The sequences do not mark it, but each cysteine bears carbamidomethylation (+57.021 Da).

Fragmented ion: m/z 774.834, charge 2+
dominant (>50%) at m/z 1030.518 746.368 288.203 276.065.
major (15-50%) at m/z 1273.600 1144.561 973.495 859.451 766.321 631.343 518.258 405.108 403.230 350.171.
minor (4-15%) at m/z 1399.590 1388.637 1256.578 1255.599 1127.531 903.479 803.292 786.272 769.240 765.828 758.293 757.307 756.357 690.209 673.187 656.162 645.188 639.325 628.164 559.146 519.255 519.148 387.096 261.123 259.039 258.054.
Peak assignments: 258.05 = b2-18, 276.07 = b2, 288.20 = y2, 387.10 = b3-18, 403.23 = y3, 405.11 = b3, 518.26 = y4, 519.15 = b4, 559.15 = b5-17, 631.34 = y5, 673.19 = b6-17, 690.21 = b6, 746.37 = y6, 765.83 = p-18^2, 766.32 = p-17^2, 786.27 = b7-17, 803.29 = b7, 859.45 = y7, 973.50 = y8, 1030.52 = y9, 1127.53 = y10-17, 1144.56 = y10, 1255.60 = y11-18, 1256.58 = y11-17, 1273.60 = y11, 1388.64 = y12
Best candidate: CDENGNIDLDDLR [very high, 99%]
PTMs: only the fixed ones | Formula: C60H97N19O27S | Matched intensity: 85% | Bond coverage: 11 of 12 | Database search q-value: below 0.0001 | From protein: Glycine dehydrogenase (decarboxylating) (gcvP, Q1D7X2) | Observed mass: 1547.653 Da | Residues the ladder does not order: L12-R13

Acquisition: Sample origin: Myxococcus xanthus DK 1622. Sample conditions: strain: DK1622 background; material: cells. Enzymatic digestion was performed using trypsin. Spectra were acquired by HCD fragmentation; the instrument was Orbitrap Exploris 480.